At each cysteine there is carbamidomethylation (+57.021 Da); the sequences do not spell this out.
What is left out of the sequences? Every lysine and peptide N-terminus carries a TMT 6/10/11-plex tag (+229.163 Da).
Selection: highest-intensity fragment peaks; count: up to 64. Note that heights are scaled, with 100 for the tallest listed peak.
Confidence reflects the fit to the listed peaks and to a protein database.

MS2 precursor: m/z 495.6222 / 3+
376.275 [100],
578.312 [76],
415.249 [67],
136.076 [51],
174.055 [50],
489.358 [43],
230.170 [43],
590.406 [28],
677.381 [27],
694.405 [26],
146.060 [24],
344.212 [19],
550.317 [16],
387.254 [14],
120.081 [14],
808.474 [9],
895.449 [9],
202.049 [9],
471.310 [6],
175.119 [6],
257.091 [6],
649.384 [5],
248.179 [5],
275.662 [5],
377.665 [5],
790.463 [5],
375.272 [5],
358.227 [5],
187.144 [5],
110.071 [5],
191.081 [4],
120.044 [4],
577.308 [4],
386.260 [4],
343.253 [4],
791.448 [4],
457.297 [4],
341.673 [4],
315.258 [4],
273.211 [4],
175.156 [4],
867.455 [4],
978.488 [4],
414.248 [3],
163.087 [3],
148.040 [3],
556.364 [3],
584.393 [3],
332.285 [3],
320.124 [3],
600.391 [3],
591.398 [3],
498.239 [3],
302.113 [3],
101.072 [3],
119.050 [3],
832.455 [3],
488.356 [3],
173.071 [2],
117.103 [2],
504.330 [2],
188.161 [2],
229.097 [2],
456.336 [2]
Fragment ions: y1 +K = 376.275; y2 +L = 489.358; y3 +T = 590.406; y4 +W[Dioxidation] = 808.474; b1 +N = 344.212; b2 +A = 415.249; b3 +Y = 578.312; b4 +V = 677.381; b5 +W[Dioxidation] = 895.449; y4-H2O = 790.463; y4-NH3 = 791.448; b6-H2O = 978.488; a2 = 387.254; a3 = 550.317; a4 = 649.384; a5 = 867.455; int(W[Dioxidation]T-H2O) = 302.113; int(W[Dioxidation]T) = 320.124; immonium Y = 136.076; cleaved tag = 230.170
Peptide: NAYVW[Dioxidation]TLK [90%]
Elemental formula: C64[13C]8H111N13[15N]2O18 | Intensity explained: 66% | Bonds covered: 7 of 7 | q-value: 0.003 | Neutral mass: 1483.845 Da

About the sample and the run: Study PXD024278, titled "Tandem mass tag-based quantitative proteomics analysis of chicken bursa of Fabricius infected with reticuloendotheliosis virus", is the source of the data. Species: Gallus gallus. The sample: strain: specific-pathogen-free chicken; material: bursa of Fabricius; fraction: 5. The enzyme used for digestion was trypsin. Fragment spectra were generated by HCD and measured on Q Exactive Plus.